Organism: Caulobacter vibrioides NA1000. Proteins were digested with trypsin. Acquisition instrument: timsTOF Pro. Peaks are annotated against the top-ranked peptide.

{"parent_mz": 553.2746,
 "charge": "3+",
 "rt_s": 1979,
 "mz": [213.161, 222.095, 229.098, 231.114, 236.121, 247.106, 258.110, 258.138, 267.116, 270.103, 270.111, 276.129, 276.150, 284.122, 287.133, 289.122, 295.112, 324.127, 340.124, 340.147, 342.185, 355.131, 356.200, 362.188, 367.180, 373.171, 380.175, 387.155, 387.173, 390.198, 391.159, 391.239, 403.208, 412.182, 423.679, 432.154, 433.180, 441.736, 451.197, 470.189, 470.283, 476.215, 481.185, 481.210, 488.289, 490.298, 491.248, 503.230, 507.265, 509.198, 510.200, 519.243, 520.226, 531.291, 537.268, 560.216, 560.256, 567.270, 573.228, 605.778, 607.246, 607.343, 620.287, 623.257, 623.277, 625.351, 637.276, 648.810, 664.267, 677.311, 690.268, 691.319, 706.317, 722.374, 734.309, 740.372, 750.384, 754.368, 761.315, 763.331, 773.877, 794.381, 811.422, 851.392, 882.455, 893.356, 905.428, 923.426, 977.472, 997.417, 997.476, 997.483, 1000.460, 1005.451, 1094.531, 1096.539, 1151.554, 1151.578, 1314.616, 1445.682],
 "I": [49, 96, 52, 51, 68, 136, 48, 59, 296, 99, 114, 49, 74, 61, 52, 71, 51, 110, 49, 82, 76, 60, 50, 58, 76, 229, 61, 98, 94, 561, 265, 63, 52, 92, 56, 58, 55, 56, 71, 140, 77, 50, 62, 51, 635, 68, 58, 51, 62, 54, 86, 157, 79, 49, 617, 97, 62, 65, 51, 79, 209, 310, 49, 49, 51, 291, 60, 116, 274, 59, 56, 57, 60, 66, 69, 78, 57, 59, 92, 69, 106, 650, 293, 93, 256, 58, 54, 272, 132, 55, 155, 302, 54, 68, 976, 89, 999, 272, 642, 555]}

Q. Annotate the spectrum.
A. 391.24: y3, 488.29: y4, 625.35: y5, 740.37: y6, 811.42: y7, 882.46: y8, 441.74: y8(2+), 997.48: y9, 1094.53: y10, 1151.55: y11, 1314.62: y12, 1445.68: y13, 213.16: b2, 507.27: b4, 470.28: y4-18, 722.37: y6-18, 794.38: y7-17, 567.27: y11-18(2+), 648.81: y12-18(2+), 258.11: internal DAA, 267.12: internal MY-28, 270.11: internal GPD, 284.12: internal PDA, 295.11: internal MY, 342.19: internal PML, 470.19: internal PDAAD, 481.19: internal DHPM, 607.25: internal PDAADH

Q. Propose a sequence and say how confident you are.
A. IVMYGPDAADHPMLK (99%)

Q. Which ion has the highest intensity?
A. You are looking at y11 at m/z 1151.554, which corresponds to the last 11 residues (GPDAADHPMLK), charge 1+.

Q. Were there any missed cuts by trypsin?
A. Missed sites: 0.